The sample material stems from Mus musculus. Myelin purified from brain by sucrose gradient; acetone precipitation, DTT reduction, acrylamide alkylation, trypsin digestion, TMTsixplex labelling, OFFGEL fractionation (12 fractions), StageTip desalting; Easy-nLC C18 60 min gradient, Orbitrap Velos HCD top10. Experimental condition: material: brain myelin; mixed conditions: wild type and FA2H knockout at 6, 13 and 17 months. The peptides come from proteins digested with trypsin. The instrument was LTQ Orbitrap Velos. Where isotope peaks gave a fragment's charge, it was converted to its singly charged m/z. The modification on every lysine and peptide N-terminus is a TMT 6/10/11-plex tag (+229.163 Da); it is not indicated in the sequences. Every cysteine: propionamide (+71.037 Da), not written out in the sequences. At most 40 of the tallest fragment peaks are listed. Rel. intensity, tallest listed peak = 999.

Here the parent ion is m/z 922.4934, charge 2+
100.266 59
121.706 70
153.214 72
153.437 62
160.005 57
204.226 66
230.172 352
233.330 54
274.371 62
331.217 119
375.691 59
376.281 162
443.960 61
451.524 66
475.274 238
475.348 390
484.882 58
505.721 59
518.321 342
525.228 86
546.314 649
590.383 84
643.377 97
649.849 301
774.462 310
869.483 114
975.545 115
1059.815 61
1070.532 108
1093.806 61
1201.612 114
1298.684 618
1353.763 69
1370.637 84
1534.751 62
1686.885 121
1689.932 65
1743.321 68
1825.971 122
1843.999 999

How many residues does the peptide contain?
14 residues long.

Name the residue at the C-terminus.
K, that is, lysine.

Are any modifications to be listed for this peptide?
The answer is no.

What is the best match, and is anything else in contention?
TSGAPPESNPSDVK
How sure: 0.99

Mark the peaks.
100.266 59 ?
121.706 70 ?
153.214 72 ?
153.437 62 ?
160.005 57 ?
204.226 66 ?
230.172 352 cleaved tag
233.330 54 ?
274.371 62 ?
331.217 119 b1
375.691 59 ?
376.281 162 y1
443.960 61 ?
451.524 66 ?
475.274 238 b3
475.348 390 y2
484.882 58 ?
505.721 59 ?
518.321 342 a4
525.228 86 ?
546.314 649 b4
590.383 84 y3
643.377 97 b5
649.849 301 y10^2+
774.462 310 y5
869.483 114 ?
975.545 115 y7
1059.815 61 ?
1070.532 108 b9
1093.806 61 ?
1201.612 114 y9
1298.684 618 y10
1353.763 69 ?
1370.637 84 ?
1534.751 62 ?
1686.885 121 ?
1689.932 65 ?
1743.321 68 ?
1825.971 122 ?
1843.999 999 prec

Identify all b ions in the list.
b1, b3, b4, b5 and b9.

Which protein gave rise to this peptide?
Neurofascin (Nfasc, Q810U3), residues 722 to 735.

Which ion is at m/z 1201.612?
m/z 1201.612 corresponds to y9, i.e. the last 9 residues (PESNPSDVK), charge 1+.

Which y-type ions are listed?
y1, y2, y3, y5, y7, y9 and y10.